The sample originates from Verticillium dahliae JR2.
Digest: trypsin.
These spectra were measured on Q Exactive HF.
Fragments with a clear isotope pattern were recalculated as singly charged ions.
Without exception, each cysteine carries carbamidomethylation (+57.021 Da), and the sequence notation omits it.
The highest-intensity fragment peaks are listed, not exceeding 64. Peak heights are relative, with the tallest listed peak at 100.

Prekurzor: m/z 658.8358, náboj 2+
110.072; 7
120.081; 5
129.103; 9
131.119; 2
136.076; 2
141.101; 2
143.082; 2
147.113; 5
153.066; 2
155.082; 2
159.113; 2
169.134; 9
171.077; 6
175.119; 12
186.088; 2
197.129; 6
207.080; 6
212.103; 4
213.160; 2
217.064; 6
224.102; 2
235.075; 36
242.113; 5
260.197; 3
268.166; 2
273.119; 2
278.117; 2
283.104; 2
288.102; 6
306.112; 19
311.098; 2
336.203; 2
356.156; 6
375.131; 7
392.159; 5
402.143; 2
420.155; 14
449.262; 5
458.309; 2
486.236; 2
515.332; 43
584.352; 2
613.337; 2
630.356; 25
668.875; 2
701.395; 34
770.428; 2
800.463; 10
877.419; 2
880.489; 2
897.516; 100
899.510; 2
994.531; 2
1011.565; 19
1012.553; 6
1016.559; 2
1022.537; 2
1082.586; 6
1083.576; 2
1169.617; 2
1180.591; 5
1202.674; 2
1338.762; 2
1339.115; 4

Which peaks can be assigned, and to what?
internal-PV-CO (169.134), b2-CH4SO (171.077), y1 (175.119), internal-AN (186.088), internal-PV (197.129), a2 (207.080), internal-NP (212.103), b2-H2O (217.064), b2 (235.075), b3-CH4SO (242.113), internal-PVA (268.166), internal-SAN (273.119), a3 (278.117), b3-H2O (288.102), b3 (306.112), b4-CH4SO (356.156), a4 (392.159), b4-H2O (402.143), b4 (420.155), y9++ (449.262), y4 (458.309), y5 (515.332), y6-NH3 (613.337), y6 (630.356), y7 (701.395), y8 (800.463), y9-NH3 (880.489), y9 (897.516), y10-NH3 (994.531), y10 (1011.565)

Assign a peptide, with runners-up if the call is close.
- M(ox)SANPVAN(deam)GGLLR, probability 99%

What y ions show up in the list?
y1, y4, y5, y6, y7, y8, y9 and y10.

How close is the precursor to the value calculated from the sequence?
By calculation the m/z is 658.8350, which means an error of +1.2 ppm.

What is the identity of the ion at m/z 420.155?
The peak at m/z 420.155 is b4: the first 4 residues (MSAN), charge 1+.